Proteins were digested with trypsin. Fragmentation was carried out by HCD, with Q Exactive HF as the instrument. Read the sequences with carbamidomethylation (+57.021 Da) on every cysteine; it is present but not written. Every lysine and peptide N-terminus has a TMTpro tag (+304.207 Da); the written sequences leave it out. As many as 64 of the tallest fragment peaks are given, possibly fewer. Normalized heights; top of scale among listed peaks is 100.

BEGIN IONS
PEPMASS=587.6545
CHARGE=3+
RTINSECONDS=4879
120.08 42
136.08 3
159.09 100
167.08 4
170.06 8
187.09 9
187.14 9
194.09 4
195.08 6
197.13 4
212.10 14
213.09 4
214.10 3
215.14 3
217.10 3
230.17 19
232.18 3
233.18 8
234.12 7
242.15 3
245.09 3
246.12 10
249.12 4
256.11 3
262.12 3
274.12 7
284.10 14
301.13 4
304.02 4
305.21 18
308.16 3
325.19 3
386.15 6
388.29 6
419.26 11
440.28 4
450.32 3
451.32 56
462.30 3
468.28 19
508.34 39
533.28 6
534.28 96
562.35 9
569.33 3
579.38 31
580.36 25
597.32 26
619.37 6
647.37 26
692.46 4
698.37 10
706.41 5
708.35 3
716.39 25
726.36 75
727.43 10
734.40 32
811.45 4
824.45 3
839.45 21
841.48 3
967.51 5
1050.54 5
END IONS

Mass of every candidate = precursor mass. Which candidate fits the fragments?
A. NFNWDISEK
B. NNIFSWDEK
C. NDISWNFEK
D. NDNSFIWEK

The answer is C. b and y ions matched to peaks: 3 for A, 3 for B, 8 for C and 4 for D.

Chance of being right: 0.99
Peak assignments: 120.08 Imm-F; 159.09 Imm-W; 234.12 int. NF-CO; 246.12 int. SW-CO; 256.11 int. SW-H2O; 262.12 int. NF; 274.12 int. SW; 301.13 int. WN; 305.21 intact tag; 419.26 b1; 451.32 y1; 534.28 b2; 562.35 y2-H2O; 580.36 y2; 619.37 a3; 647.37 b3; 706.41 a4; 716.39 b4-H2O; 727.43 y3; 734.40 b4; 824.45 y4-NH3; 841.48 y4